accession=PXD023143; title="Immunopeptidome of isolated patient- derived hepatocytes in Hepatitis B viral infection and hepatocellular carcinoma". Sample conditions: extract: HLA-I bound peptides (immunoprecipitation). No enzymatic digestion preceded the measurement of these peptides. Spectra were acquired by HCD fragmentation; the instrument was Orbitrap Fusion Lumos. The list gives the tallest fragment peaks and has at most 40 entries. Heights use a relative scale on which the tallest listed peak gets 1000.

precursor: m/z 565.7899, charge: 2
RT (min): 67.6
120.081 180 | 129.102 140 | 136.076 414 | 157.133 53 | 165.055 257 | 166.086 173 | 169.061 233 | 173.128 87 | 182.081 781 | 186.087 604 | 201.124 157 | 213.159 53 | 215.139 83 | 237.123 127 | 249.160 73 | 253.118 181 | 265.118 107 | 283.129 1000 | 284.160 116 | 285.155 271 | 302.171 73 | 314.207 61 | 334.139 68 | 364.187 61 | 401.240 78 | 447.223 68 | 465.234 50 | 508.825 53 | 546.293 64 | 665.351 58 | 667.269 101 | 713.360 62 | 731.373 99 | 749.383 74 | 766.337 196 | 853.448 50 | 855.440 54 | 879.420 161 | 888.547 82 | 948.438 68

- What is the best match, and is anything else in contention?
  GQVYSTLVTY
Confidence: 99%

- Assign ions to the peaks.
  imm Y (136.076) | b2-NH3 (169.061) | internal VT-CO (173.128) | y1 (182.081) | b2 (186.087) | internal VT (201.124) | internal LV (213.159) | internal TL (215.139) | y2-H2O (265.118) | y2 (283.129) | internal STL-H2O (284.160) | b3 (285.155) | internal STL (302.171) | internal TLV (314.207) | y3-H2O (364.187) | internal STLV (401.240) | internal YSTL (465.234) | y6-H2O (665.351) | b7-H2O (731.373) | b7 (749.383)

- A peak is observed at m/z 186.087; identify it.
  The peak at m/z 186.087 belongs to b2, i.e. the first 2 residues (GQ), charge 1+.

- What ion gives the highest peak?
  m/z 283.129 is labelled y2, which refers to the last 2 residues (TY), charge 1+.

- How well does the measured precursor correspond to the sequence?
  That is an error of -0.3 ppm, since the calculated m/z is 565.7900.